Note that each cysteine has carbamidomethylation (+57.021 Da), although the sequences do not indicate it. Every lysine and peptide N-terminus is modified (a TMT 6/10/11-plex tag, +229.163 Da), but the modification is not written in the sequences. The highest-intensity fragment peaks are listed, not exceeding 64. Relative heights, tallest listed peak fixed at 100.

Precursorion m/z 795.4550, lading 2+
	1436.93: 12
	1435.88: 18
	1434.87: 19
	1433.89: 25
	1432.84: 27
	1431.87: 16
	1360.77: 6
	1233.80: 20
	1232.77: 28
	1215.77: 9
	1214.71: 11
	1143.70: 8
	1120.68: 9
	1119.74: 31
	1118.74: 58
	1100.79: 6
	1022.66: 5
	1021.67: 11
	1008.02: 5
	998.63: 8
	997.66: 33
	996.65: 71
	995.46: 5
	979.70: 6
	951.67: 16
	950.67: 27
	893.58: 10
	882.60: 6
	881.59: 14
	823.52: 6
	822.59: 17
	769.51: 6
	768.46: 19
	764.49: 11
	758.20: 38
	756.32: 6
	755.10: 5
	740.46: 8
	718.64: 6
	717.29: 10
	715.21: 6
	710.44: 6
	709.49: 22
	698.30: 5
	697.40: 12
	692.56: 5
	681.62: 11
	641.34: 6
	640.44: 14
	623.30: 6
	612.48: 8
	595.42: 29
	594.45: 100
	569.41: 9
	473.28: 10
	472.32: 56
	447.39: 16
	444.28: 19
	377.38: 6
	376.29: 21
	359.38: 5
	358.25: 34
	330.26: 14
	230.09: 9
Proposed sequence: QNPAGALDFAK
Estimated probability: 0.99
Modified residues: only the fixed ones
Calculated mass: 1588.8979 Da
Precursor error: -1.5 ppm
Explained intensity: 75%
Cleavages seen: 10 of 10
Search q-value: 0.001
From protein: Clathrin heavy chain (PECAL_2P25400, A0A8J2SD23)
Position in protein: 528-538
Organism: Pelagomonas calceolata
Observed mass: 1588.895 Da
Stretches of unproven order: none
Annotation:
mz,ion
330.26,a(1)
358.25,b(1)
376.29,y(1)
377.38,y(1) M+1
444.28,a(2)
447.39,y(2)
472.32,b(2)
473.28,b(2) M+1
569.41,b(3)
594.45,y(3)
595.42,y(3) M+1
612.48,a(4)
623.30,b(4)-NH3
640.44,b(4)
641.34,b(4) M+1
692.56,y(4)-NH3
697.40,b(5)
698.30,b(5) M+1
709.49,y(4)
710.44,y(4) M+1
740.46,a(6)
768.46,b(6)
769.51,b(6) M+1
822.59,y(5)
823.52,y(5) M+1
881.59,b(7)
882.60,b(7) M+1
893.58,y(6)
950.67,y(7)
951.67,y(7) M+1
979.70,b(8)-NH3
996.65,b(8)
997.66,b(8) M+1
1021.67,y(8)
1022.66,y(8) M+1
1100.79,y(9)-H2O
1118.74,y(9)
1119.74,y(9) M+1
1143.70,b(9)
1214.71,b(10)
1232.77,y(10)
1233.80,y(10) M+1

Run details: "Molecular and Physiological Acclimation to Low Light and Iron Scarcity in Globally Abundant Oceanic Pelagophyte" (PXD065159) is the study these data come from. In terms of species, the sample is from Pelagomonas calceolata. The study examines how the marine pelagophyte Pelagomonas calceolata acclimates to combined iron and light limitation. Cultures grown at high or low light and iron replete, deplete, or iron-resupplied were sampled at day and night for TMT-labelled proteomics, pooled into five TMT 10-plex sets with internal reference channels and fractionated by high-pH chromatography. Experimental condition: strain: CCMP1756; material: cells; medium: Aquil synthetic seawater; mixed conditions: iron replete, deplete and resupply at high and low light, day and night, plus pooled reference; fraction: 10. Proteolysis: trypsin. Spectra were acquired by CID fragmentation; the instrument was LTQ Orbitrap Velos. Expect fragment mass errors of up to 0.5 m/z.